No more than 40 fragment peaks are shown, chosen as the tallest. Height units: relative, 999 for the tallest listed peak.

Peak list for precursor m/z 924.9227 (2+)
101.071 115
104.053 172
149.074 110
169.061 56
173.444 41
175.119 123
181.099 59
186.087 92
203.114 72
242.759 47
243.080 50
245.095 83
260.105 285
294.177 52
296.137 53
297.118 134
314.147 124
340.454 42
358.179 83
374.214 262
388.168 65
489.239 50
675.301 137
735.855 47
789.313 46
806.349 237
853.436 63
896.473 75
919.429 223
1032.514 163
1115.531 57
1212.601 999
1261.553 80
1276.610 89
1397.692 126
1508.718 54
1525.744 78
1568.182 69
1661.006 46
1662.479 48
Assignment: MQQGQPM[Oxidation]IIMGEDAQR, confident, 99%
Modified residues: oxidation on M7
Elemental formula: C74H125N23O26S3
Error: -1.1 ppm
Protein's organism: Haloferax volcanii
Neutral mass: 1847.831 Da
Order taken from the database: M1-Q2, G4-Q5, P6-M7, G11-E12, A14-Q15
Peaks accounted for: {"101.071": "Imm-Q", "104.053": "Imm-M", "175.119": "y1+", "243.080": "b2-NH3+", "260.105": "b2+", "314.147": "internal-QQG", "358.179": "internal-PM[Oxidation]I", "374.214": "y3+", "388.168": "b3+", "489.239": "y4+", "675.301": "y6+", "789.313": "y7-NH3+", "806.349": "y7+", "919.429": "y8+", "1032.514": "y9+", "1212.601": "y11-CH4SO+", "1276.610": "y11+", "1397.692": "y13-CH4SO+", "1525.744": "y14-CH4SO+"}

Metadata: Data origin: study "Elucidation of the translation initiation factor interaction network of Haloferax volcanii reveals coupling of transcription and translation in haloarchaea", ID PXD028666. organism=Haloferax volcanii. Recorded for this sample: material: cytoplasmic extract, nickel affinity eluate; extract: His6-tag co-affinity isolation, tryptic digest. Protein digestion was performed with trypsin. Run on LTQ Orbitrap Velos, fragmented with HCD.